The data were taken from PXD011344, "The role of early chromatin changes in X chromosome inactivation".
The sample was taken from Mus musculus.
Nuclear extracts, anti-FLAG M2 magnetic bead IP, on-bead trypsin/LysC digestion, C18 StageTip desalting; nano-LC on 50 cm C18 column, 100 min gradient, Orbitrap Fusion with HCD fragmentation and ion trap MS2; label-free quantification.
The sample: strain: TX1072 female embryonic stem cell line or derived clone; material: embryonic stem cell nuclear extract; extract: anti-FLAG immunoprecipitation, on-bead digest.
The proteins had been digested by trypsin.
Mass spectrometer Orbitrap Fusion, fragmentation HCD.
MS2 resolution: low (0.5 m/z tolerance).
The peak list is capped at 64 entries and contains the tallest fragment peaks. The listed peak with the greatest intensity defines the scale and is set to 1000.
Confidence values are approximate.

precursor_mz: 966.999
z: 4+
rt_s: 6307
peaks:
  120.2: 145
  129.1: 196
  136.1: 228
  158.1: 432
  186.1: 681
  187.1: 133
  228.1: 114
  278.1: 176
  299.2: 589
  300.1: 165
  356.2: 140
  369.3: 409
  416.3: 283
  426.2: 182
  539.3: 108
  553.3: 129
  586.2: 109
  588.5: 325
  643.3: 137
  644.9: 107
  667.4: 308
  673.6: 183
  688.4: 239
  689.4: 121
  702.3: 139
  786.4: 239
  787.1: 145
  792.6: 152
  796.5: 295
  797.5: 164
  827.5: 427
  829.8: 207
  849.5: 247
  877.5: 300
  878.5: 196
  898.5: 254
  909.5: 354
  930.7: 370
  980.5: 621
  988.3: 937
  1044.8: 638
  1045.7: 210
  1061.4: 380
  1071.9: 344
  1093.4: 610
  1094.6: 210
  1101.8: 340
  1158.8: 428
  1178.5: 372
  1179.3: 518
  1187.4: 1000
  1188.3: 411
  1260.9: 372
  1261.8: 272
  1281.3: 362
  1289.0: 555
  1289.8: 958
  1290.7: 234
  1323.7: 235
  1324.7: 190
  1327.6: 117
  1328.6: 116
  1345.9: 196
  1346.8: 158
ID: NAIGGKFPLYNLGFGNNLNYNFLETLALENHGLAR
How sure: confident
PTMs: none
Calculated mass: 3863.9747 Da
Explained intensity: 55%
Backbone bonds with an ion: 22 of 34
Taxon: Mus musculus
Observed mass: 3863.967 Da
Residues the ladder does not order: N1-A2, G5-F7, P8-L9, Y10-N11, N19-Y20, F22-L23, E24-L26, G32-R35
Peak assignments: y21^2+ 1187.4, y17^2+ 988.3, b2 186.1, y18^2+ 1044.8, y9 980.5, b3 299.2, y23^2+ 1289.0, a2 158.1, y20^2+ 1158.8, y22^2+ 1260.9, y8 909.5, y19^2+ 1101.8, b11^2+ 588.5, y6 667.4, y7 796.5, y4 416.3, b9 898.5, y15^2+ 849.5, b7 688.4, y12 1323.7, immonium Y 136.1, y24^2+ or b13 1345.9, y12 13C 1324.7, b13^2+ 673.6, y7 13C 797.5, y14^2+ 792.6, immonium F 120.2, b4 356.2, y5 553.3, b7 13C 689.4, y2-H2O 228.1, b12^2+ 644.9